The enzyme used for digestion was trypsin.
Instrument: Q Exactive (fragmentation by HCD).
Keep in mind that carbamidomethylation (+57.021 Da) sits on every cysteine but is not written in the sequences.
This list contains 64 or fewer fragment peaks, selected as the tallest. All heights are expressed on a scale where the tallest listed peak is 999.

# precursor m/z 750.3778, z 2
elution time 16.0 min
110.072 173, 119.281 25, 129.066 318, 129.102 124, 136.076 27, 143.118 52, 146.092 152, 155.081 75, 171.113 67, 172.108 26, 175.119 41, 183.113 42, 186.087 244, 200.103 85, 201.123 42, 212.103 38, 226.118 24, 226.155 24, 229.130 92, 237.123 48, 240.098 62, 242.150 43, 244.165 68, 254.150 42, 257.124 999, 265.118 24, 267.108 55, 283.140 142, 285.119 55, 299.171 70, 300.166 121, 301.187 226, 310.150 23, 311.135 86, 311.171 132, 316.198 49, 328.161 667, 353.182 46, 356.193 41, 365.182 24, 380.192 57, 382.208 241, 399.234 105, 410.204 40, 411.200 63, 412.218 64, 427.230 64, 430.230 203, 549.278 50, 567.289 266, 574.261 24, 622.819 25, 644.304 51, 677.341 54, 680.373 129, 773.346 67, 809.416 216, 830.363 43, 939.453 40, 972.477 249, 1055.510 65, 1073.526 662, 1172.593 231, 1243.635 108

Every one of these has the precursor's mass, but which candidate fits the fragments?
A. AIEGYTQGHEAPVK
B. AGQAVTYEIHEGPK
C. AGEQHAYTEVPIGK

Choice B, AGQAVTYEIHEGPK. Ion types: b and y; matched: 1 for A, 14 for B and 1 for C.

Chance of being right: 99%
Fragment ions: 244.17 (y2), 301.19 (y3), 430.23 (y4), 567.29 (y5), 680.37 (y6), 809.42 (y7), 972.48 (y8), 1073.53 (y9), 1172.59 (y10), 1243.64 (y11), 129.07 (b2), 257.12 (b3), 328.16 (b4), 427.23 (b5), 129.10 (y1-H2O), 226.16 (y2-H2O), 412.22 (y4-H2O), 549.28 (y5-H2O), 1055.51 (y9-H2O), 677.34 (y12-H2O++), 240.10 (b3-NH3), 310.15 (b4-H2O), 311.14 (b4-NH3), 410.20 (b5-NH3), 229.13 (a3), 300.17 (a4), 399.23 (a5), 143.12 (int(AV-CO)), 155.08 (int(GP)), 171.11 (int(AV)), 172.11 (int(QA-CO)), 183.11 (int(VT-H2O)), 186.09 (int(GQ)), 200.10 (int(QA)), 201.12 (int(VT)), 237.12 (int(TY-CO)), 265.12 (int(TY)), 267.11 (int(HE)), 299.17 (int(QAV)), 356.19 (int(GQAV)), 380.19 (int(EIH)), 110.07 (Imm-H), 136.08 (Imm-Y)